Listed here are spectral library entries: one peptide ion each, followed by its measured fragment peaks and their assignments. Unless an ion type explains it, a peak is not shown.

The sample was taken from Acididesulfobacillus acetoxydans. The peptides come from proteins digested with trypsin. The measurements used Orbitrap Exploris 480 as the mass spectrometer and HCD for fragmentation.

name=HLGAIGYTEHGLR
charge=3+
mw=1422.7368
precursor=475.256
ProductMz, relative abundance, ion
102.056, 10, E immonium
110.072, 100, H immonium
136.076, 47, Y immonium
143.118, 4, LG-CO internal
171.114, 10, LG internal
175.119, 13, y1+
223.157, 44, a2+
241.646, 24, y4++
251.152, 44, b2+
297.162, 5, y5-H2O++
299.173, 5, GAIG internal
308.170, 5, b3+
345.226, 27, y3+
347.690, 5, b7-H2O++
356.693, 10, b7++
379.211, 18, b4+
438.223, 9, y7++
457.736, 4, y8-H2O++
466.734, 23, y8++
469.251, 9, prec-H2O+++
482.286, 42, y4+
492.292, 7, b5+
523.278, 14, y9++
549.317, 35, b6+
587.310, 17, y11++
593.322, 4, y5-H2O+
611.329, 29, y5+
643.847, 5, y12++
684.387, 4, a7+
694.368, 4, b7-H2O+
712.377, 54, b7+
795.418, 5, b8-H2O+
875.436, 12, y7+
914.459, 6, y8-H2O+
932.464, 49, y8+
942.464, 5, b9+
1045.548, 6, y9+
END
Estimated probability: 99%